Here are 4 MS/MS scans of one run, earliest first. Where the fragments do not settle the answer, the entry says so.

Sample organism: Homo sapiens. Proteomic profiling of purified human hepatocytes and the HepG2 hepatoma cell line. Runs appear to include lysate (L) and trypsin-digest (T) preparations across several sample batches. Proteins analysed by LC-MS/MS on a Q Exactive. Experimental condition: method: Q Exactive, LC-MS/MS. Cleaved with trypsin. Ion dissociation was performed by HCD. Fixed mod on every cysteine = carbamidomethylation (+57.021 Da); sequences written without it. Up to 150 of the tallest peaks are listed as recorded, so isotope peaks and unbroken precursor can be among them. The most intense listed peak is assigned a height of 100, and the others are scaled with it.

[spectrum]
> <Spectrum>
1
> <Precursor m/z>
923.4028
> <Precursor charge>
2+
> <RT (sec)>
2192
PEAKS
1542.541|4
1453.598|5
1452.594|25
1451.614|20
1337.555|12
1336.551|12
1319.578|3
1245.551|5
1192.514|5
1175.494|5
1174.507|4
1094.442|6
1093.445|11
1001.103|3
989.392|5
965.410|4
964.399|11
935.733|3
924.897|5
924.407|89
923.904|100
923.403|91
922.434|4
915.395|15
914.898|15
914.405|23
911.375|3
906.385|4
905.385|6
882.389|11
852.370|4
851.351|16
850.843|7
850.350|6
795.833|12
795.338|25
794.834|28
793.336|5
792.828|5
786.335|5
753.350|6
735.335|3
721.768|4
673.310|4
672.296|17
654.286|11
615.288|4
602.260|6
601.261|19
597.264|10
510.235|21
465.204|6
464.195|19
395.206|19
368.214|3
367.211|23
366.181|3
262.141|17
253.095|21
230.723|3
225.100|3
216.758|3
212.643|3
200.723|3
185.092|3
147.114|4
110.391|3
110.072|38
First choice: GSLHDSGVEYEAHSDDK - very high
Monoisotopic mass: 1844.7813 Da | Matched intensity: 82%
Fragment matches: {"923.904": "precursor++ 13C", "923.403": "precursor++", "924.407": "precursor++ 13C2", "110.072": "Imm-H", "794.834": "y14++", "795.338": "y14++ 13C", "367.211": "a4", "914.405": "precursor-H2O++", "510.235": "b5", "253.095": "internal HD", "1451.614": "y13", "601.261": "y5", "395.206": "b4", "464.195": "y4", "672.296": "y6", "262.141": "y2", "795.833": "y14++ 13C2", "1337.555": "y12 13C", "1336.551": "y12", "1093.445": "y9", "882.389": "b9", "654.286": "b7", "964.399": "y8", "597.264": "b6", "602.260": "y5 13C", "850.350": "b16++", "753.350": "b8", "1094.442": "y9 13C", "1192.514": "y10", "1245.551": "b12", "792.828": "b15++", "793.336": "b15++ 13C", "1175.494": "y10-NH3", "1174.507": "b11", "965.410": "y8 13C", "147.114": "y1", "366.181": "internal LHD", "225.100": "internal HS", "368.214": "a4 13C", "735.335": "b8-H2O"}

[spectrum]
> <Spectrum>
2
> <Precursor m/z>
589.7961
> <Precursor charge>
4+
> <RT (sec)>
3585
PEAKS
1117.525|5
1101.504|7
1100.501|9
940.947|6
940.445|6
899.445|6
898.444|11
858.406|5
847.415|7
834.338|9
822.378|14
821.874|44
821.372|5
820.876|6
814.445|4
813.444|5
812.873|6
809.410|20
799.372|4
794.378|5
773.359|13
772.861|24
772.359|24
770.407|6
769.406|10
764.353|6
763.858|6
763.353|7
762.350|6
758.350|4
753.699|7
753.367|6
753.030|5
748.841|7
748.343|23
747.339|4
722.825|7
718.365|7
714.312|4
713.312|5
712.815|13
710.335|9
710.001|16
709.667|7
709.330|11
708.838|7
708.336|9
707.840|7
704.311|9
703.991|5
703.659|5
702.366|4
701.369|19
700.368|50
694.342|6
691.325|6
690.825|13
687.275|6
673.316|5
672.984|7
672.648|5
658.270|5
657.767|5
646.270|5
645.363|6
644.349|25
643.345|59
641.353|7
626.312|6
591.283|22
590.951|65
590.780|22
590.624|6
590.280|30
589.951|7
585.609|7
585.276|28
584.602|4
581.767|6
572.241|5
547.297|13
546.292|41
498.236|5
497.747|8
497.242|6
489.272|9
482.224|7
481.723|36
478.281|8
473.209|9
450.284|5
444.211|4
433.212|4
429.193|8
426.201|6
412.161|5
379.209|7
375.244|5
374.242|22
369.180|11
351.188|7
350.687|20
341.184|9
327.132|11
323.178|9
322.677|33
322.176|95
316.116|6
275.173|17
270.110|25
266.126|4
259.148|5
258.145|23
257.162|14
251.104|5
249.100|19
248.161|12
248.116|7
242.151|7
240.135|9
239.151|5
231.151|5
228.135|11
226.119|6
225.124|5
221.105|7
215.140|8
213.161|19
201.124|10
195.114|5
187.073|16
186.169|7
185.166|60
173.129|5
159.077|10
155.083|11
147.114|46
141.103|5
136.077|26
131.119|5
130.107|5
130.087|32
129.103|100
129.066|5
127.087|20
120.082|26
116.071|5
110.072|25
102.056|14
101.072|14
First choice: VLQHYQESDKGEELGPGN[Deamidated]VQK - very high
Monoisotopic mass: 2355.1343 Da | Matched intensity: 61%
Fragment matches: {"129.103": "y1-H2O", "322.176": "y6++", "185.166": "a2", "643.345": "y6", "700.368": "y7", "147.114": "y1", "546.292": "y5", "322.677": "y6++ 13C", "130.087": "y1-NH3", "136.077": "Imm-Y", "110.072": "Imm-H", "270.110": "internal PGN[Deamidated]", "644.349": "y6 13C", "772.861": "b13++ 13C", "772.359": "b13++", "258.145": "y2-NH3", "374.242": "y3", "350.687": "y7++", "127.087": "internal GP-CO", "213.161": "b2", "701.369": "y7 13C", "275.173": "y2", "187.073": "internal GE", "257.162": "y2-H2O", "102.056": "Imm-E", "101.072": "Imm-Q", "773.359": "b13++ 13C2", "547.297": "y5 13C", "155.083": "internal GP", "228.135": "internal VQ", "898.444": "b7", "327.132": "internal GPGN[Deamidated]", "369.180": "internal PGN[Deamidated]V", "159.077": "internal GE-CO", "769.406": "b6", "323.178": "y6++ 13C2", "708.336": "b12++ 13C", "1100.501": "b9", "489.272": "y4", "429.193": "internal QHY", "478.281": "b4", "672.984": "y18+++ 13C", "379.209": "internal LQH", "1101.504": "b9 13C", "641.353": "b5", "186.169": "a2 13C", "763.353": "b13-H2O++", "242.151": "internal LQ", "708.838": "b12++ 13C2", "707.840": "b12++", "351.188": "y7++ 13C", "753.699": "y20+++ 13C2", "497.242": "internal PGN[Deamidated]VQ", "626.312": "y6-NH3", "763.858": "b13-H2O++ 13C", "316.116": "internal GEE", "753.367": "y20+++ 13C", "764.353": "b13-H2O++ 13C2", "770.407": "b6 13C", "899.445": "b7 13C", "813.444": "y8", "259.148": "y2-NH3 13C", "858.406": "y16++", "673.316": "y18+++ 13C2", "130.107": "y1-H2O 13C", "794.378": "y15++", "672.648": "y18+++", "450.284": "a4", "375.244": "y3 13C", "753.030": "y20+++", "444.211": "internal KGEE", "814.445": "y8 13C", "266.126": "internal QH"}

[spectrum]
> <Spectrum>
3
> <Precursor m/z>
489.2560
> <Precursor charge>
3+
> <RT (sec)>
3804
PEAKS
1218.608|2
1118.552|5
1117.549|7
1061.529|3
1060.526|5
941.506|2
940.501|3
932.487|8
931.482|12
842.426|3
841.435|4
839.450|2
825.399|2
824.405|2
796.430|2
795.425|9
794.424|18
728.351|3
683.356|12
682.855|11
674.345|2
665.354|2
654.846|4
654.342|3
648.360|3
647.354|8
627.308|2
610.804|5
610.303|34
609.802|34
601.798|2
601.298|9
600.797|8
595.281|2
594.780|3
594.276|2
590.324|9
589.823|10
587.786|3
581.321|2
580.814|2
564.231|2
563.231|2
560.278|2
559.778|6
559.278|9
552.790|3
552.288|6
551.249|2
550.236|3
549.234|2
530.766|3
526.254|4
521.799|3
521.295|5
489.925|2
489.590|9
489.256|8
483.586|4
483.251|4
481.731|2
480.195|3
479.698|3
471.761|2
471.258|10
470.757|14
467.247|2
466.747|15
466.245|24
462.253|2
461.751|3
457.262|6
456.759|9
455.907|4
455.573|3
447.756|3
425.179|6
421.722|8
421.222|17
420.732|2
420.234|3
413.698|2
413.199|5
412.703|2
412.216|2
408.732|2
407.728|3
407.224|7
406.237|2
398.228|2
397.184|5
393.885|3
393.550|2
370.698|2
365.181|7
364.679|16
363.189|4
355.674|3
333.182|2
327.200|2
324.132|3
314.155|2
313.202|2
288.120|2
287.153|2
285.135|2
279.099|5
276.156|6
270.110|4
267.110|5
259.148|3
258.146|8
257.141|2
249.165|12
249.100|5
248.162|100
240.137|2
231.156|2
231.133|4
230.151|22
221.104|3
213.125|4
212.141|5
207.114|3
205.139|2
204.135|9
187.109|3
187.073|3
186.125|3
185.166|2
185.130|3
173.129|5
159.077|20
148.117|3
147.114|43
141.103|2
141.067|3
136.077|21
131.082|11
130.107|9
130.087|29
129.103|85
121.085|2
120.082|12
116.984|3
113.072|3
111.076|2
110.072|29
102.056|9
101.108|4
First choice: TGEHFRLVYDTK - moderate / TGEHFRLVYN[Deamidated]TK - very low
Different peptides fit this precursor.
Fragment matches under the best match: {"248.162": "y2", "129.103": "y1-H2O", "147.114": "y1", "610.303": "b10++ 13C", "609.802": "b10++", "110.072": "Imm-H", "130.087": "y1-NH3", "230.151": "y2-H2O", "136.077": "Imm-Y", "159.077": "b2", "421.222": "b7++", "364.679": "b6++", "470.757": "b8++", "683.356": "y11++ 13C", "120.082": "Imm-F", "249.165": "y2 13C", "682.855": "y11++", "131.082": "a2", "471.258": "b8++ 13C", "589.823": "y9++", "590.324": "y9++ 13C", "489.590": "precursor+++ 13C", "102.056": "Imm-E", "601.298": "b10-H2O++ 13C", "130.107": "y1-H2O 13C", "421.722": "b7++ 13C", "489.256": "precursor+++", "600.797": "b10-H2O++", "365.181": "b6++ 13C", "425.179": "b4", "552.288": "b9++", "279.099": "internal YD", "267.110": "internal EH", "249.100": "internal EH-H2O", "610.804": "b10++ 13C2", "521.295": "y8++", "397.184": "a4", "654.846": "y10++ 13C", "455.907": "y11+++ 13C", "526.254": "y4", "483.586": "precursor-H2O+++ 13C", "270.110": "b3-H2O", "363.189": "y3", "841.435": "b7", "101.108": "Imm-K", "231.133": "y2-NH3", "483.251": "precursor-H2O+++", "728.351": "b6", "654.342": "y10++", "940.501": "b8", "187.073": "internal GE", "455.573": "y11+++", "447.756": "y7++", "324.132": "internal GEH", "141.067": "b2-H2O", "521.799": "y8++ 13C", "355.674": "b6-H2O++", "393.885": "y9+++ 13C", "148.117": "y1 13C", "552.790": "b9++ 13C", "461.751": "b8-H2O++", "412.216": "b7-H2O++", "824.405": "b7-NH3", "285.135": "internal HF", "462.253": "b8-H2O++ 13C", "288.120": "b3", "393.550": "y9+++", "941.506": "b8 13C", "231.156": "y2-H2O 13C", "580.814": "y9-H2O++", "111.076": "Imm-H 13C", "121.085": "Imm-F 13C", "489.925": "precursor+++ 13C2", "674.345": "y11-NH3++", "257.141": "internal HF-CO", "1218.608": "b10", "581.321": "y9-H2O++ 13C", "471.761": "b8++ 13C2", "601.798": "b10-H2O++ 13C2"}

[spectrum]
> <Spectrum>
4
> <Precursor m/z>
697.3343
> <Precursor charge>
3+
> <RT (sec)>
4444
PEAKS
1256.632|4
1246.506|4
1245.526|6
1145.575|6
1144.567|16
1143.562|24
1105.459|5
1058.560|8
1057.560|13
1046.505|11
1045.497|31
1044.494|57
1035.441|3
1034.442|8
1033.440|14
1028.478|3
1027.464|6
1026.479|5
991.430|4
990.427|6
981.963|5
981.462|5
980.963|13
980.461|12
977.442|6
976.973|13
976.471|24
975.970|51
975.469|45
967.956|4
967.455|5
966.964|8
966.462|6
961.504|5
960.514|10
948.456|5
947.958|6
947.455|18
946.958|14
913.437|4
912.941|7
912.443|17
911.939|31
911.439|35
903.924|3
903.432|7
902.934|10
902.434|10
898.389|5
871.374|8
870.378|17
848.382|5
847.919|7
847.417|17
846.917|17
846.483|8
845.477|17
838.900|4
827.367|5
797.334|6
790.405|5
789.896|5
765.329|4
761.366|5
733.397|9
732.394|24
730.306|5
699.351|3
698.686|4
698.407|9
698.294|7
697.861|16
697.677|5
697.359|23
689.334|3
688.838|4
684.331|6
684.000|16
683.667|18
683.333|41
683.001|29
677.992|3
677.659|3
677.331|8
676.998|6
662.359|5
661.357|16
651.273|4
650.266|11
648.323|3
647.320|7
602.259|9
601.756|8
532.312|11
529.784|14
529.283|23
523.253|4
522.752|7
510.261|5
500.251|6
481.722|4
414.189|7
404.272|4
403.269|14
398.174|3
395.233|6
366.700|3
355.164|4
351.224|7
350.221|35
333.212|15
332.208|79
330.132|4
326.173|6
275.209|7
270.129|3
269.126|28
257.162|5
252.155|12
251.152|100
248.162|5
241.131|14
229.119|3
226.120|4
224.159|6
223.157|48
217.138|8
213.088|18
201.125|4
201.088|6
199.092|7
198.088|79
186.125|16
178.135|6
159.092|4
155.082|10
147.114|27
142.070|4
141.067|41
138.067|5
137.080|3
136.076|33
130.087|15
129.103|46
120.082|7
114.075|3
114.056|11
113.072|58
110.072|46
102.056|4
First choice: [Carbamyl]-PGAENSRDYPDLAEEAGKK - very high
Monoisotopic mass: 2088.9712 Da | Matched intensity: 52%
Fragment matches: {"198.088": "b2", "113.072": "a1", "975.970": "y18++ 13C", "129.103": "y1-H2O", "975.469": "y18++", "141.067": "b1", "911.439": "y16++", "136.076": "Imm-Y", "911.939": "y16++ 13C", "1045.497": "precursor++", "269.126": "b3", "147.114": "y1", "732.394": "y7", "976.471": "y18++ 13C2", "529.283": "y10++", "947.455": "y17++ 13C", "213.088": "internal PD", "845.477": "y8", "912.443": "y16++ 13C2", "870.378": "b8", "846.917": "y15++", "847.417": "y15++ 13C", "186.125": "internal GK", "661.357": "y6", "130.087": "y1-NH3", "529.784": "y10++ 13C", "1033.440": "b9", "946.958": "y17++", "403.269": "y4", "241.131": "a3", "976.973": "y18++ 13C3", "1057.560": "y10", "532.312": "y5", "960.514": "y9", "902.434": "y16-H2O++", "902.934": "y16-H2O++ 13C", "733.397": "y7 13C", "1034.442": "b9 13C", "1058.560": "y10 13C", "871.374": "b8 13C", "966.964": "y18-NH3++", "846.483": "y8 13C", "903.432": "y16-H2O++ 13C2", "912.941": "y16++ 13C3", "847.919": "y15++ 13C2", "199.092": "b2 13C", "275.209": "y2", "201.088": "internal AE", "966.462": "y18-H2O++", "947.958": "y17++ 13C2", "326.173": "internal PDL", "1245.526": "b11", "789.896": "y14++", "948.456": "y17++ 13C3", "257.162": "internal AGK", "662.359": "y6 13C", "142.070": "b1 13C", "201.125": "internal DL-CO", "330.132": "internal AEE", "102.056": "Imm-E", "404.272": "y4 13C", "229.119": "internal DL", "137.080": "Imm-Y 13C", "114.075": "a1 13C", "366.700": "y7++", "398.174": "b4", "270.129": "b3 13C", "1035.441": "b9 13C2"}
Probably co-isolated: HLVPWNHDFTK/2 at m/z 697.36, with y2 248.162, b2 251.152, b3 350.221, y3 395.233, y4 510.261, y5 647.320, y6 761.366, y8 1044.494, y9 1143.562